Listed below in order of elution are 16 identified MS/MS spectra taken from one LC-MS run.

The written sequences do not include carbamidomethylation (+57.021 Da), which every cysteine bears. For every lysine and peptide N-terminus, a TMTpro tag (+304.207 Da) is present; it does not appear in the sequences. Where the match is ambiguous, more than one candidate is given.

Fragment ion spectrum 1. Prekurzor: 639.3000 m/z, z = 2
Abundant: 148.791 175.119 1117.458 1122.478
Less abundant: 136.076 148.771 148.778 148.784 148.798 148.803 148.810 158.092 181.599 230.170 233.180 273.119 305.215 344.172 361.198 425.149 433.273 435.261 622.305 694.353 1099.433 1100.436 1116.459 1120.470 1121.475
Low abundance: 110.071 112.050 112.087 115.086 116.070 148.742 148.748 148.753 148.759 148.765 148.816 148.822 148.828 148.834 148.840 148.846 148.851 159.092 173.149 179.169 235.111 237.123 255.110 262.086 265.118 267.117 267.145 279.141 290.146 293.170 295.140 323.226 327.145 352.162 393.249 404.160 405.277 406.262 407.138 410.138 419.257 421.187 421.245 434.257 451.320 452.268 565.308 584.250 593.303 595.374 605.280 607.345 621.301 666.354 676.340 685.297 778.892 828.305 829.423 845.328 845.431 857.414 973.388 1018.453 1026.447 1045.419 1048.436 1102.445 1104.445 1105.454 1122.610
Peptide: QCTYMDR
Match confidence: confident
Lower-ranked matches: none
Calculated monoisotopic mass: 1276.5865 Da
Fragment assignments: 175.12 (y1 +R) | 290.15 (y2 +D) | 421.19 (y3 +M) | 584.25 (y4 +Y) | 685.30 (y5 +T) | 845.33 (y6 +C) | 433.27 (b1 +Q) | 593.30 (b2 +C) | 694.35 (b3 +T) | 857.41 (b4 +Y) | 158.09 (y1-17) | 273.12 (y2-17) | 404.16 (y3-17) | 828.31 (y6-17) | 676.34 (b3-18) | 405.28 (a1) | 565.31 (a2) | 666.35 (a3) | 829.42 (a4) | 407.14 (internal CTY-18) | 410.14 (internal YMD) | 425.15 (internal CTY) | 112.09 (imm(R-17)) | 136.08 (imm(Y)) | 305.22 (intact tag)

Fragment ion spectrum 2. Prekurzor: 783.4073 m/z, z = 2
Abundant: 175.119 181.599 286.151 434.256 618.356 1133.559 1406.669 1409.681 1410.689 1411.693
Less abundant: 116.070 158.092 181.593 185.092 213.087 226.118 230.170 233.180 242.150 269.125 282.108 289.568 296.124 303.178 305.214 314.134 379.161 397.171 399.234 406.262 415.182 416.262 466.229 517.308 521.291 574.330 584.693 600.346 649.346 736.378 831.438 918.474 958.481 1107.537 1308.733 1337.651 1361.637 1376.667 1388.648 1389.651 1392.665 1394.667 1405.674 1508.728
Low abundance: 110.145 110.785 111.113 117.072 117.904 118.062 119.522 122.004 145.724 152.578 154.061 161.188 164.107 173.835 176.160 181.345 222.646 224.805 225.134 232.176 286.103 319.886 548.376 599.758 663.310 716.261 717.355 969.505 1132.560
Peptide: ESQSPDTTIQR
Match confidence: confident
Lower-ranked matches: none
Calculated monoisotopic mass: 1564.8018 Da
Fragment assignments: 175.12 (y1 +R) | 303.18 (y2 +Q) | 416.26 (y3 +I) | 517.31 (y4 +T) | 618.36 (y5 +T) | 1132.56 (y10) | 434.26 (b1 +E) | 521.29 (b2 +S) | 649.35 (b3 +Q) | 736.38 (b4 +S) | 158.09 (y1-17) | 286.15 (y2-17) | 399.23 (y3-17) | 600.35 (y5-18) | 406.26 (a1) | 296.12 (internal PDT-18) | 314.13 (internal PDT) | 415.18 (internal PDTT) | 305.21 (intact tag)

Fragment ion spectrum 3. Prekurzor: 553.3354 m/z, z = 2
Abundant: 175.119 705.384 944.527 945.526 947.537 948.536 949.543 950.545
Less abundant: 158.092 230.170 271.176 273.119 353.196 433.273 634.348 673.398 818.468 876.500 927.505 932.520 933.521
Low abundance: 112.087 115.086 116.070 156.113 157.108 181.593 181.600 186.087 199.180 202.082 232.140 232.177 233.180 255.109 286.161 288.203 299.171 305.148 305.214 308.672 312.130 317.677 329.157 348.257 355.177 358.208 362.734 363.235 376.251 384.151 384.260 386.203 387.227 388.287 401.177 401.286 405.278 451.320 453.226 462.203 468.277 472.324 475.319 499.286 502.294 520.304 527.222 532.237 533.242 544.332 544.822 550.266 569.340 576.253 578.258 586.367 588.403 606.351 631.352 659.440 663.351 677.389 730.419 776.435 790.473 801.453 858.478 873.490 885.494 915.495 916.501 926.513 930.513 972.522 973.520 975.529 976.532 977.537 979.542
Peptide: AVLATNGR
Match confidence: fairly confident
Lower-ranked matches: none
Calculated monoisotopic mass: 1104.6576 Da
Fragment assignments: 175.12 (y1 +R) | 232.14 (y2 +G) | 631.35 (y6) | 730.42 (y7 +V) | 376.25 (b1 +A) | 475.32 (b2 +V) | 588.40 (b3 +L) | 659.44 (b4 +A) | 157.11 (y1-18) | 158.09 (y1-17) | 329.16 (y3-17) | 348.26 (a1) | 544.33 (precursor-18^2) | 544.82 (precursor-17^2) | 112.09 (imm(R-17)) | 305.21 (intact tag)

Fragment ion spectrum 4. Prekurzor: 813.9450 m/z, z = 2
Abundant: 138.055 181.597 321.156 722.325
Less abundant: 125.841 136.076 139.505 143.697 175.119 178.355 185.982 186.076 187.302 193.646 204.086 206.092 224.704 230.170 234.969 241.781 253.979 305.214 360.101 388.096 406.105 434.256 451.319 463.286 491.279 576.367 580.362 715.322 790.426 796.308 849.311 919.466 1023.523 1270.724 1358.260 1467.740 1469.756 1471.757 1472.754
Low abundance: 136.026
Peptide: EGLGEEQEK
Match confidence: confident
Lower-ranked matches: none
Calculated monoisotopic mass: 1625.8758 Da
Fragment assignments: 451.32 (y1 +K) | 580.36 (y2 +E) | 1023.52 (y6) | 434.26 (b1 +E) | 491.28 (b2 +G) | 790.43 (b5 +LGE) | 919.47 (b6 +E) | 463.29 (a2) | 576.37 (a3) | 305.21 (intact tag)

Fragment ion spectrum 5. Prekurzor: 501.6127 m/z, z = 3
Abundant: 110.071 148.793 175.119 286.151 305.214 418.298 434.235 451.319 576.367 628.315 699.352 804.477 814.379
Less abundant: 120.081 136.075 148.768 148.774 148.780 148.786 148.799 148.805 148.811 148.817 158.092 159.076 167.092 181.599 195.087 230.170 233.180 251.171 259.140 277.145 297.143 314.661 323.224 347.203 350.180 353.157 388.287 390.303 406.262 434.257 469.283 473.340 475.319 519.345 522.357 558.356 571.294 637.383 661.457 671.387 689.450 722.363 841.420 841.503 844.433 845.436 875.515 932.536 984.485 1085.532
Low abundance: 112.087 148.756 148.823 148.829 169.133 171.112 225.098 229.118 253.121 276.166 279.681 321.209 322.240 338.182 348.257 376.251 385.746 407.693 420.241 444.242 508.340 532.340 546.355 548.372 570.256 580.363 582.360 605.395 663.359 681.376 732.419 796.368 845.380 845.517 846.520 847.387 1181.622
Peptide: LTGLDAGHSATR
Match confidence: confident
Lower-ranked matches: none
Calculated monoisotopic mass: 1501.8173 Da
Fragment assignments: 175.12 (y1 +R) | 276.17 (y2 +T) | 347.20 (y3 +A) | 434.24 (y4 +S) | 571.29 (y5 +H) | 286.15 (y5^2) | 628.32 (y6 +G) | 314.66 (y6^2) | 699.35 (y7 +A) | 350.18 (y7^2) | 814.38 (y8 +D) | 407.69 (y8^2) | 984.49 (y10 +GL) | 1085.53 (y11 +T) | 418.30 (b1 +L) | 519.35 (b2 +T) | 576.37 (b3 +G) | 689.45 (b4 +L) | 804.48 (b5 +D) | 875.52 (b6 +A) | 932.54 (b7 +G) | 158.09 (y1-17) | 259.14 (y2-17) | 277.15 (y5-18^2) | 796.37 (y8-18) | 558.36 (b3-18) | 390.30 (a1) | 548.37 (a3) | 661.46 (a4) | 159.08 (internal TG) | 167.09 (internal GH-28) | 171.11 (internal GL) | 195.09 (internal GH) | 225.10 (internal HS) | 229.12 (internal LD) | 353.16 (internal AGHS) | 110.07 (imm(H)) | 112.09 (imm(R-17)) | 305.21 (intact tag)

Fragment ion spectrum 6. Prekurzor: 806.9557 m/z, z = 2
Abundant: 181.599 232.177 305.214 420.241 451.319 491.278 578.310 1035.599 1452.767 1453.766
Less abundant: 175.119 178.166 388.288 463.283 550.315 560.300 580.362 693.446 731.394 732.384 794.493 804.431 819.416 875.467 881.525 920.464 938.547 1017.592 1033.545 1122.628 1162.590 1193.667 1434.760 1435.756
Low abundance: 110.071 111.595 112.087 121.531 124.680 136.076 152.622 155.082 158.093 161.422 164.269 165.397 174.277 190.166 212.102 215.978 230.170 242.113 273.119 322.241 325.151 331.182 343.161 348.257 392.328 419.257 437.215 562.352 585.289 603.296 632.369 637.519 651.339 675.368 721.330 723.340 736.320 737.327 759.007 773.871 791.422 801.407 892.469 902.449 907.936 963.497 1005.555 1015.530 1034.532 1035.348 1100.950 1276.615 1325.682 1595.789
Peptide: DASPGSTLEK
Match confidence: confident
Lower-ranked matches: none
Calculated monoisotopic mass: 1611.8965 Da
Fragment assignments: 451.32 (y1 +K) | 580.36 (y2 +E) | 693.45 (y3 +L) | 794.49 (y4 +T) | 881.53 (y5 +S) | 938.55 (y6 +G) | 1035.60 (y7 +P) | 1122.63 (y8 +S) | 1193.67 (y9 +A) | 420.24 (b1 +D) | 491.28 (b2 +A) | 578.31 (b3 +S) | 675.37 (b4 +P) | 732.38 (b5 +G) | 819.42 (b6 +S) | 920.46 (b7 +T) | 1033.55 (b8 +L) | 1162.59 (b9 +E) | 562.35 (y2-18) | 1017.59 (y7-18) | 560.30 (b3-18) | 801.41 (b6-18) | 902.45 (b7-18) | 1015.53 (b8-18) | 463.28 (a2) | 550.32 (a3) | 791.42 (a6) | 892.47 (a7) | 1005.56 (a8) | 155.08 (internal PG) | 242.11 (internal SPG) | 343.16 (internal PGST) | 585.29 (internal PGSTLE) | 305.21 (intact tag)

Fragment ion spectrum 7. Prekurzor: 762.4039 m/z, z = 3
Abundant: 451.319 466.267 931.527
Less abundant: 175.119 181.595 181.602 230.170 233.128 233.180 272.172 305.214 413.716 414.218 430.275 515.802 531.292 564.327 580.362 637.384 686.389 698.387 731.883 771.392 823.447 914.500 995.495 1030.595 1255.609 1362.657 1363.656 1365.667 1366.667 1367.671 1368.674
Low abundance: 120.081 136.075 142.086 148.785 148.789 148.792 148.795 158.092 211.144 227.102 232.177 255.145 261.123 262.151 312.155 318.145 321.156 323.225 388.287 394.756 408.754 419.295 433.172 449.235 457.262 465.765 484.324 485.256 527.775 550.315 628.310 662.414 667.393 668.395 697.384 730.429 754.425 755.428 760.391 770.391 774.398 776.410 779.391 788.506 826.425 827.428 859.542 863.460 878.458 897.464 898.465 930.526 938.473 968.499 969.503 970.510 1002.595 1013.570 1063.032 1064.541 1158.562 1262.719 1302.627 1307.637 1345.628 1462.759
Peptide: RNQLDVPYGDGEGEK
Match confidence: confident
Lower-ranked matches: none
Calculated monoisotopic mass: 2284.1945 Da
Fragment assignments: 451.32 (y1 +K) | 580.36 (y2 +E) | 637.38 (y3 +G) | 823.45 (y5 +GE) | 938.47 (y6 +D) | 995.50 (y7 +G) | 1158.56 (y8 +Y) | 1255.61 (y9 +P) | 628.31 (y9^2) | 408.75 (b4^2) | 931.53 (b5 +D) | 466.27 (b5^2) | 1030.60 (b6 +V) | 515.80 (b6^2) | 564.33 (b7^2 +P) | 1462.76 (b10 +YGD) | 731.88 (b10^2) | 760.39 (b11^2 +G) | 686.39 (b3-17) | 914.50 (b5-17) | 457.26 (b5-18^2) | 1013.57 (b6-17) | 1002.60 (a6) | 233.13 (internal PY-28) | 261.12 (internal PY) | 312.16 (internal DVP) | 318.15 (internal PYG) | 433.17 (internal PYGD) | 136.08 (imm(Y)) | 305.21 (intact tag)

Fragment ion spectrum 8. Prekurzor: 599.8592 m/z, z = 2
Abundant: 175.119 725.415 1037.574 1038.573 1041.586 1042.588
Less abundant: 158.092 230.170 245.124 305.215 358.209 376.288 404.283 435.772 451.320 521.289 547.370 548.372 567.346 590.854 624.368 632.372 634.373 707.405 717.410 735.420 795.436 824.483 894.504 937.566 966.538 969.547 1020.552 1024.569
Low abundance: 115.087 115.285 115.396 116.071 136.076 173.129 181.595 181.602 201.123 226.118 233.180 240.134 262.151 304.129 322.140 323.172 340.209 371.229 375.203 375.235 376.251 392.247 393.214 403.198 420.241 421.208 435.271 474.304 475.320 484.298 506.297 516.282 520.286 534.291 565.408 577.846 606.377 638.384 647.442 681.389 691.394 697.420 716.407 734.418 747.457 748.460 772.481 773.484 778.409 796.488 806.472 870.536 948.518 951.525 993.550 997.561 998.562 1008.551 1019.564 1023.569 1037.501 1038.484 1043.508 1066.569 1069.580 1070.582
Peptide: VYGTVLSR
Match confidence: confident
Lower-ranked matches: none
Calculated monoisotopic mass: 1197.7042 Da
Fragment assignments: 175.12 (y1 +R) | 262.15 (y2 +S) | 375.24 (y3 +L) | 474.30 (y4 +V) | 632.37 (y6 +GT) | 795.44 (y7 +Y) | 404.28 (b1 +V) | 567.35 (b2 +Y) | 624.37 (b3 +G) | 725.42 (b4 +T) | 824.48 (b5 +V) | 937.57 (b6 +L) | 158.09 (y1-17) | 245.12 (y2-17) | 358.21 (y3-17) | 778.41 (y7-17) | 707.41 (b4-18) | 806.47 (b5-18) | 376.29 (a1) | 697.42 (a4) | 796.49 (a5) | 590.85 (precursor-18^2) | 304.13 (internal YGT-18) | 322.14 (internal YGT) | 371.23 (internal GTVL) | 421.21 (internal YGTV) | 136.08 (imm(Y)) | 305.22 (intact tag)

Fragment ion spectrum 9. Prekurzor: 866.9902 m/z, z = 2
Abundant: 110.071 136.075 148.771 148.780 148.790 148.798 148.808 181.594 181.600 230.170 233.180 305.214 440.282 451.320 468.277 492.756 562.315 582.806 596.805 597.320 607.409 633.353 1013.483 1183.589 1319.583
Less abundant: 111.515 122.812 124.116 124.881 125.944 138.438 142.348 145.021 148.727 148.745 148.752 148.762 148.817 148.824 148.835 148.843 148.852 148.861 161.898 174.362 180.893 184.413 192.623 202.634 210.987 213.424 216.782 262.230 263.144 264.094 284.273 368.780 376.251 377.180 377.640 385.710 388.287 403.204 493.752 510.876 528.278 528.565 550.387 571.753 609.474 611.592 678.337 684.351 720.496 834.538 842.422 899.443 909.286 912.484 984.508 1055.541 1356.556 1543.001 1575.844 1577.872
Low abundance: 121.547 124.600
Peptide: YESGTGNLGVK
Match confidence: confident
Lower-ranked matches: none
Calculated monoisotopic mass: 1731.9652 Da
Fragment assignments: 451.32 (y1 +K) | 550.39 (y2 +V) | 607.41 (y3 +G) | 720.50 (y4 +L) | 834.54 (y5 +N) | 633.35 (y10^2) | 468.28 (b1 +Y) | 597.32 (b2 +E) | 684.35 (b3 +S) | 842.42 (b5 +GT) | 899.44 (b6 +G) | 1013.48 (b7 +N) | 1183.59 (b9 +LG) | 440.28 (a1) | 136.08 (imm(Y)) | 305.21 (intact tag)

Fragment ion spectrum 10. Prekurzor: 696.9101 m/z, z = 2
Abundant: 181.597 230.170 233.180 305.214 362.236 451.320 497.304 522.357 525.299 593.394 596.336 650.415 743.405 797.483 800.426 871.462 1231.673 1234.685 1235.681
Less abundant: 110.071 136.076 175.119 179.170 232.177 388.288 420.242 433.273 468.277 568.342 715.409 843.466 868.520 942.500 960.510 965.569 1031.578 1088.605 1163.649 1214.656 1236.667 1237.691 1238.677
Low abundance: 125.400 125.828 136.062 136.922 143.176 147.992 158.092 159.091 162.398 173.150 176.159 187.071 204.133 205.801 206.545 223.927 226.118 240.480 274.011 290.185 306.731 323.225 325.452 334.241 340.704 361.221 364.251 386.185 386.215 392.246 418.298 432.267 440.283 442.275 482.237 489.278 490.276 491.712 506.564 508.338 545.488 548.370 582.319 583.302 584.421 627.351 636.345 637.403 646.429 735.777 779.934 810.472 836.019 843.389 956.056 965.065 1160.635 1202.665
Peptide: GYAFGAAK
Match confidence: confident
Lower-ranked matches: none
Calculated monoisotopic mass: 1391.8058 Da
Fragment assignments: 451.32 (y1 +K) | 522.36 (y2 +A) | 593.39 (y3 +A) | 650.42 (y4 +G) | 797.48 (y5 +F) | 868.52 (y6 +A) | 1031.58 (y7 +Y) | 362.24 (b1 +G) | 525.30 (b2 +Y) | 596.34 (b3 +A) | 743.41 (b4 +F) | 800.43 (b5 +G) | 871.46 (b6 +A) | 942.50 (b7 +A) | 334.24 (a1) | 497.30 (a2) | 568.34 (a3) | 715.41 (a4) | 843.47 (a6) | 136.08 (imm(Y)) | 305.21 (intact tag)

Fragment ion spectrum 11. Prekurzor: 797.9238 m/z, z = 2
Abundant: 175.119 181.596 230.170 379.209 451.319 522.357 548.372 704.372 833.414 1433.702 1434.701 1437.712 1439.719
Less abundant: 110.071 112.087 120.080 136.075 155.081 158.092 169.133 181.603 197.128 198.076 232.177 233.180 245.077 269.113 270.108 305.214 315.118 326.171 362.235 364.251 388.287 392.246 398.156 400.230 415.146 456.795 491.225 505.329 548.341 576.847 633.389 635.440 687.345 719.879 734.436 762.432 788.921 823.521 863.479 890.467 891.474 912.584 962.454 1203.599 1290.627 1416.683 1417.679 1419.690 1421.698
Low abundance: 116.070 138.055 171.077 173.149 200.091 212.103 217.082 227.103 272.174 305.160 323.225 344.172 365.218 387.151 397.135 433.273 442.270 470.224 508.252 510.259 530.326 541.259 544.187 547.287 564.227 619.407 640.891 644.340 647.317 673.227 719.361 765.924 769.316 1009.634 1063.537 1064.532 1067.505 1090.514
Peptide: SLQEEPVEGFR
Match confidence: confident
Lower-ranked matches: none
Calculated monoisotopic mass: 1593.8323 Da
Fragment assignments: 175.12 (y1 +R) | 379.21 (y3 +GF) | 508.25 (y4 +E) | 704.37 (y6 +PV) | 833.41 (y7 +E) | 962.45 (y8 +E) | 1090.51 (y9 +Q) | 1203.60 (y10 +L) | 392.25 (b1 +S) | 505.33 (b2 +L) | 633.39 (b3 +Q) | 762.43 (b4 +E) | 891.47 (b5 +E) | 158.09 (y1-17) | 305.16 (y2-17) | 491.23 (y4-17) | 687.35 (y6-17) | 364.25 (a1) | 734.44 (a4) | 863.48 (a5) | 788.92 (precursor-18^2) | 326.17 (internal EPV) | 387.15 (internal QEE) | 112.09 (imm(R-17)) | 120.08 (imm(F)) | 305.21 (intact tag)

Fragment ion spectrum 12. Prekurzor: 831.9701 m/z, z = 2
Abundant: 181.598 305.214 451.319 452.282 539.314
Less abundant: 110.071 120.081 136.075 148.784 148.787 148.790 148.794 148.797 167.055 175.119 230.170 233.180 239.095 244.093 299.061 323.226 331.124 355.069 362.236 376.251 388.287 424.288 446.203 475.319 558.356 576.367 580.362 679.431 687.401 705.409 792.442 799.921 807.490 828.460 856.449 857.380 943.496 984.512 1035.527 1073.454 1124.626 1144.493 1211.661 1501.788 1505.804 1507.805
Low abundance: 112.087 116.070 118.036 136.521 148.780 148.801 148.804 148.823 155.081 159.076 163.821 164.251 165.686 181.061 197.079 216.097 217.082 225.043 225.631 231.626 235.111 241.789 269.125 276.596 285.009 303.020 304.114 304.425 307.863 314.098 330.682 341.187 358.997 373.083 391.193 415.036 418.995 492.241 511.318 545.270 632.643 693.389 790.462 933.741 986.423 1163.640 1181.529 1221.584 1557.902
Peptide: FSPGYQVEK
Match confidence: confident
Lower-ranked matches: none
Calculated monoisotopic mass: 1661.9274 Da
Fragment assignments: 451.32 (y1 +K) | 580.36 (y2 +E) | 679.43 (y3 +V) | 807.49 (y4 +Q) | 1124.63 (y7 +PGY) | 1211.66 (y8 +S) | 452.28 (b1 +F) | 539.31 (b2 +S) | 693.39 (b4 +PG) | 856.45 (b5 +Y) | 984.51 (b6 +Q) | 790.46 (y4-17) | 424.29 (a1) | 511.32 (a2) | 828.46 (a5) | 446.20 (internal PGYQ) | 545.27 (internal PGYQV) | 120.08 (imm(F)) | 136.08 (imm(Y)) | 305.21 (intact tag)

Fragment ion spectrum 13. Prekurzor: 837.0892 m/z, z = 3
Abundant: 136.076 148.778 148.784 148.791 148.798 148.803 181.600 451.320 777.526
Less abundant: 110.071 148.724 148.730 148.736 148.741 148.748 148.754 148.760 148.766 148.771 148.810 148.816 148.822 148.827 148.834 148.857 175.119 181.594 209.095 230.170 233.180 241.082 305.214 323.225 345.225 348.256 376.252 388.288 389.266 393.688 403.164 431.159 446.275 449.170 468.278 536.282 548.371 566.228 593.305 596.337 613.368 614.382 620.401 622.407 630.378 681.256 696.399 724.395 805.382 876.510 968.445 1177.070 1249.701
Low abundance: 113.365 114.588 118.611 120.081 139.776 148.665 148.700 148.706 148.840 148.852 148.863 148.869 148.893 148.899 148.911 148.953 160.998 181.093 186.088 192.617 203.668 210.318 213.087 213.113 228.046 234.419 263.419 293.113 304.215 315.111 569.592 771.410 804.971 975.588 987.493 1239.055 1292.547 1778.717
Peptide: ACGPDYYEVEEDGIRK
Match confidence: confident
Lower-ranked matches: none
Calculated monoisotopic mass: 2508.2452 Da
Fragment assignments: 451.32 (y1 +K) | 304.22 (y2^2 +R) | 777.53 (y4 +GI) | 389.27 (y4^2) | 1249.70 (y8) | 771.41 (y10^2 +YE) | 987.49 (y14^2) | 376.25 (b1 +A) | 536.28 (b2 +C) | 593.31 (b3 +G) | 805.38 (b5 +PD) | 968.45 (b6 +Y) | 348.26 (a1) | 136.08 (imm(Y)) | 305.21 (intact tag)

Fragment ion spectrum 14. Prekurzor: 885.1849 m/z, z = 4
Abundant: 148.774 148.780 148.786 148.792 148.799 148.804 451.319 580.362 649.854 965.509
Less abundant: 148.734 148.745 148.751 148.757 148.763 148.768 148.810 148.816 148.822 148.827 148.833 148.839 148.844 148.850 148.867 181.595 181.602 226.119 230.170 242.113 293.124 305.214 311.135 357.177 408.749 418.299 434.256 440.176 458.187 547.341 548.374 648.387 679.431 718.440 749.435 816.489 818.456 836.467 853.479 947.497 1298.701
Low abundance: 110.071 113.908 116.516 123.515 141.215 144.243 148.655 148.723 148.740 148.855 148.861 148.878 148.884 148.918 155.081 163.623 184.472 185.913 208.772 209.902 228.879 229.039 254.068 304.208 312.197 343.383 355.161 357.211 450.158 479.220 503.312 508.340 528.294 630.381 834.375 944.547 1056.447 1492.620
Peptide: EITTSEPGSSEMGASDQLDPQEGAHVEK
Match confidence: fairly confident
Lower-ranked matches: none
Calculated monoisotopic mass: 3536.7074 Da
Fragment assignments: 451.32 (y1 +K) | 580.36 (y2 +E) | 679.43 (y3 +V) | 816.49 (y4 +H) | 408.75 (y4^2) | 944.55 (y6 +GA) | 1298.70 (y9 +PQE) | 649.85 (y9^2) | 434.26 (b1 +E) | 547.34 (b2 +I) | 648.39 (b3 +T) | 749.44 (b4 +T) | 836.47 (b5 +S) | 965.51 (b6 +E) | 528.29 (y7-18^2) | 630.38 (b3-18) | 818.46 (b5-18) | 947.50 (b6-18) | 242.11 (internal PGS) | 355.16 (internal PQE) | 357.18 (internal DQL) | 458.19 (internal PGSSE) | 110.07 (imm(H)) | 305.21 (intact tag)

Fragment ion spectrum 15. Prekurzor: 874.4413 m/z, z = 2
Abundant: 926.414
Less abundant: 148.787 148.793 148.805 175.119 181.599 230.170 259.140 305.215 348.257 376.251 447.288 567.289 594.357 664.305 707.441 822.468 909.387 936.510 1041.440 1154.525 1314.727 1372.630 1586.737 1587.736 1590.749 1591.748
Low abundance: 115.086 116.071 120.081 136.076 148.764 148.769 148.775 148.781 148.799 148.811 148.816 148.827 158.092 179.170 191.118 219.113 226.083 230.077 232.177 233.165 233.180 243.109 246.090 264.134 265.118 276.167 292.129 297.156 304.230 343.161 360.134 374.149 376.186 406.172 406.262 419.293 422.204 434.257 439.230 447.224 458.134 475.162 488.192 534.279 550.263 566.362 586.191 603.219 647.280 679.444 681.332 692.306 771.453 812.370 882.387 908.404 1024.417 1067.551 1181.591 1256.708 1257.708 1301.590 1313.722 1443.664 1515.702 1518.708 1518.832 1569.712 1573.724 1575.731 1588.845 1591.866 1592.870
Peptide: AAFIDNMNQYTR
Match confidence: confident
Lower-ranked matches: none
Calculated monoisotopic mass: 1746.8684 Da
Fragment assignments: 175.12 (y1 +R) | 276.17 (y2 +T) | 439.23 (y3 +Y) | 567.29 (y4 +Q) | 681.33 (y5 +N) | 812.37 (y6 +M) | 926.41 (y7 +N) | 1041.44 (y8 +D) | 1154.53 (y9 +I) | 1301.59 (y10 +F) | 1372.63 (y11 +A) | 376.25 (b1 +A) | 447.29 (b2 +A) | 594.36 (b3 +F) | 707.44 (b4 +I) | 822.47 (b5 +D) | 936.51 (b6 +N) | 1067.55 (b7 +M) | 1181.59 (b8 +N) | 158.09 (y1-17) | 259.14 (y2-17) | 422.20 (y3-17) | 550.26 (y4-17) | 664.31 (y5-17) | 908.40 (y7-18) | 909.39 (y7-17) | 1024.42 (y8-17) | 348.26 (a1) | 419.29 (a2) | 566.36 (a3) | 679.44 (a4) | 191.12 (internal AF-28) | 219.11 (internal AF) | 230.08 (internal DN) | 243.11 (internal NQ) | 246.09 (internal NM) | 264.13 (internal QY-28) | 265.12 (internal YT) | 292.13 (internal QY) | 343.16 (internal IDN) | 360.13 (internal NMN) | 374.15 (internal MNQ) | 376.19 (internal FID) | 406.17 (internal NQY) | 447.22 (internal AFID) | 475.16 (internal DNMN) | 488.19 (internal NMNQ) | 120.08 (imm(F)) | 136.08 (imm(Y)) | 305.22 (intact tag)

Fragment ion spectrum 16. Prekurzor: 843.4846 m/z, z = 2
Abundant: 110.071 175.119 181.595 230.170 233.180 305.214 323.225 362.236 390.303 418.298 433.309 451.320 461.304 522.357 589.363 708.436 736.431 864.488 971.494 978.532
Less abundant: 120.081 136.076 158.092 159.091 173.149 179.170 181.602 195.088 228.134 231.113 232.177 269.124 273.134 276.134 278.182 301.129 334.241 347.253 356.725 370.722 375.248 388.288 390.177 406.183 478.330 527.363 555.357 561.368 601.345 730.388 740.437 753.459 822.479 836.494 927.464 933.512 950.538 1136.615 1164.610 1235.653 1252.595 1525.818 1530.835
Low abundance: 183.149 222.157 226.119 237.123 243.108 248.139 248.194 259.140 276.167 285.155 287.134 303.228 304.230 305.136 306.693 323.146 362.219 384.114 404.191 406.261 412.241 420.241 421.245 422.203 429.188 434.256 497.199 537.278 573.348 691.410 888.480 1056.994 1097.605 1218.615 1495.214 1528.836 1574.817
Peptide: GVQFQNWAK
Match confidence: confident
Lower-ranked matches: none
Calculated monoisotopic mass: 1684.9546 Da
Fragment assignments: 451.32 (y1 +K) | 522.36 (y2 +A) | 708.44 (y3 +W) | 822.48 (y4 +N) | 950.54 (y5 +Q) | 1097.61 (y6 +F) | 362.24 (b1 +G) | 461.30 (b2 +V) | 589.36 (b3 +Q) | 736.43 (b4 +F) | 864.49 (b5 +Q) | 978.53 (b6 +N) | 1164.61 (b7 +W) | 1235.65 (b8 +A) | 691.41 (y3-17) | 933.51 (y5-17) | 1218.62 (b8-17) | 334.24 (a1) | 433.31 (a2) | 561.37 (a3) | 836.49 (a5) | 1136.62 (a7) | 228.13 (internal VQ) | 243.11 (internal QN) | 248.14 (internal QF-28) | 273.13 (internal NW-28) | 276.13 (internal QF) | 301.13 (internal NW) | 390.18 (internal FQN) | 404.19 (internal QFQ) | 429.19 (internal QNW) | 120.08 (imm(F)) | 159.09 (imm(W)) | 305.21 (intact tag)

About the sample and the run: Organism(s): Mus musculus. Mouse liver proteins digested with trypsin, peptides labelled with TMTpro 16-plex, pooled 1:1 across channels, C18 SPE; Orbitrap Eclipse LC-MS with hrMS2, SPS-MS3 or RTS-MS3 acquisition, with or without FAIMS. Recorded for this sample: material: liver; mixed channels: liver from 8 mouse strains (129S1/SvImJ, A/J, C57BL/6J, CAST/EiJ, NOD/ShiLtJ, NZO/HlLtJ, PWK/PhJ, WSB/EiJ). Proteins were subjected to digestion with trypsin. Spectra were recorded on Orbitrap Eclipse using HCD fragmentation.